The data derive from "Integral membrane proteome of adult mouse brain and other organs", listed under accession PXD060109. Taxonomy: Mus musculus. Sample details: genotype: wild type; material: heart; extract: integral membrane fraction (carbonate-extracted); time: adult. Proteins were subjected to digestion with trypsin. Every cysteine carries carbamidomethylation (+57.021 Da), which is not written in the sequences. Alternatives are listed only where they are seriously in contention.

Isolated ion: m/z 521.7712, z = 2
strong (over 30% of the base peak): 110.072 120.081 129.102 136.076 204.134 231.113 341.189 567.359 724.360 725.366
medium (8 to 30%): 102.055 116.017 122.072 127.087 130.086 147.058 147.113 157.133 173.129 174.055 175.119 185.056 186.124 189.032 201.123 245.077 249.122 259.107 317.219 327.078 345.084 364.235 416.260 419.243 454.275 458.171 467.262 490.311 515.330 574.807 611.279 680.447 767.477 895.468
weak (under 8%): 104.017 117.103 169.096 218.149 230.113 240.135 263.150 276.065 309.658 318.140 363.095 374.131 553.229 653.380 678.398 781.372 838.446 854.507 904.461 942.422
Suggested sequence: [Formyl]-CSSILLHGK
Confidence: 90%
Explained intensity: 42% | Bonds covered: 8 of 8 | Protein: Sodium/potassium-transporting ATPase subunit alpha-1 (Atp1a1, Q8VDN2) | Position in protein: 518-526 | Organism: Mus musculus | Observed mass: 1041.528 Da | Order taken from the database: none
Fragment matches:
imm(H)	110.072
y1-H2O	129.102
y1-NH3	130.086
y1	147.113
y2-H2O	186.124
b1	189.032
y2	204.134
b2	276.065
y3	341.189
b3-H2O	345.084
b3	363.095
internal LLH	364.235
y8-NH3++	419.243
y4	454.275
b4-H2O	458.171
y5	567.359
y6	680.447
y7	767.477
y8	854.507